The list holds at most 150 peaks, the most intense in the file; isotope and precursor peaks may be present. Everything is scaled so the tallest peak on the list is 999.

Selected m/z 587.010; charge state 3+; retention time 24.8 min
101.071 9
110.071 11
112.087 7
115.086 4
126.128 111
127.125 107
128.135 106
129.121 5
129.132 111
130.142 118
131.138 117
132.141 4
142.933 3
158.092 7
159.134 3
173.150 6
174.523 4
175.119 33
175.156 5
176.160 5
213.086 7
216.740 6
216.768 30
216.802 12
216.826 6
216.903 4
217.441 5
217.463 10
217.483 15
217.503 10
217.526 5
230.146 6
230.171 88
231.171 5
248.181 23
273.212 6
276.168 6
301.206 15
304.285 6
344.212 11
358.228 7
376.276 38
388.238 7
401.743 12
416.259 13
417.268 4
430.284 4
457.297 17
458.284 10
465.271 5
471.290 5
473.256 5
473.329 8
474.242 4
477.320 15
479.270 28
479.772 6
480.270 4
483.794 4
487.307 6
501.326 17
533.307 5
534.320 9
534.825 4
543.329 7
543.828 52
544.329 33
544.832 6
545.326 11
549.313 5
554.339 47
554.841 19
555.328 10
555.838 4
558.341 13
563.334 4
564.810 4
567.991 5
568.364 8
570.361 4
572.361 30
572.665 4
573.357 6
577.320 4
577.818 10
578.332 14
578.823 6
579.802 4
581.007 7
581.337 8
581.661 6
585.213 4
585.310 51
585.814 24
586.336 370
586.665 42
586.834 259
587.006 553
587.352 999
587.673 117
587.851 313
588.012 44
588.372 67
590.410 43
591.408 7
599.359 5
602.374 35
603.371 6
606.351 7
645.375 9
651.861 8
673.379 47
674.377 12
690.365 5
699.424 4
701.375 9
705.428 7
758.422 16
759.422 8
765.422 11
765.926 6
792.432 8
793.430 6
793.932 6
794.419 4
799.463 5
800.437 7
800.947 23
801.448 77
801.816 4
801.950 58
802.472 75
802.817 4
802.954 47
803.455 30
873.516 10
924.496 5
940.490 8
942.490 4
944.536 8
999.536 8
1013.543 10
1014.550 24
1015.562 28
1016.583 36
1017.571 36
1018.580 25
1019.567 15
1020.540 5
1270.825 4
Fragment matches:
| m/z | ion |
|---|---|
| 376.276 | y1+ +K(tmt) |
| 477.320 | y2+ +T |
| 590.410 | y3+ +I |
| 705.428 | y4+ +D |
| 802.472 | y5+ +P |
| 401.743 | y5++ |
| 543.828 | y7++ +QR |
| 651.861 | y9++ +SE |
| 344.212 | b1+ +(tmt)-N |
| 457.297 | b2+ +L |
| 673.379 | b4+ +SE |
| 479.270 | b6++ +QR |
| 585.310 | b8++ +PD |
| 471.290 | y6-NH3++ |
| 940.490 | b6-NH3+ |
| 645.375 | a4+ |
| 581.007 | prec-H2O+++ |
| 587.006 | prec+++ |
| 101.071 | imm Q |
| 112.087 | imm R-NH3 |
| 230.171 | intact tag |
| 126.128 | reporter ion |
| 127.125 | reporter ion |
| 128.135 | reporter ion |
| 129.132 | reporter ion |
| 130.142 | reporter ion |
| 131.138 | reporter ion |
| 132.141 | reporter ion isotope |
| 231.171 | intact tag isotope |
| 479.772 | b6++ isotope |
| 480.270 | b6++ 2nd isotope |
| 544.329 | y7++ isotope |
| 544.832 | y7++ 2nd isotope |
| 581.337 | prec-H2O+++ isotope |
| 585.814 | b8++ isotope |
| 591.408 | y3+ isotope |
| 674.377 | b4+ isotope |
Possible identities:
#1 (tmt)-NLSEQRPDITK(tmt) (99%)
Calculated monoisotopic mass: 1758.0041 Da
Intensity explained: 35%
Bond coverage: 8 of 10
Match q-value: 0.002
Observed mass: 1758.008 Da
Cleavage: one end was not made by the enzyme

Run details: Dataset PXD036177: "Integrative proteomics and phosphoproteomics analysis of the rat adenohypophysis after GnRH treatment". Material from Rattus norvegicus was analysed. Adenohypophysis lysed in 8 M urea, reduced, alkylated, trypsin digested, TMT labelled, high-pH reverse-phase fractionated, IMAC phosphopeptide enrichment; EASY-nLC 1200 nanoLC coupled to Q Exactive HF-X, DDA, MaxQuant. Experimental condition: material: adenohypophysis; multiplexed conditions: negative control and GnRH (gonadorelin) treated. The digestion used trypsin. These are HCD spectra.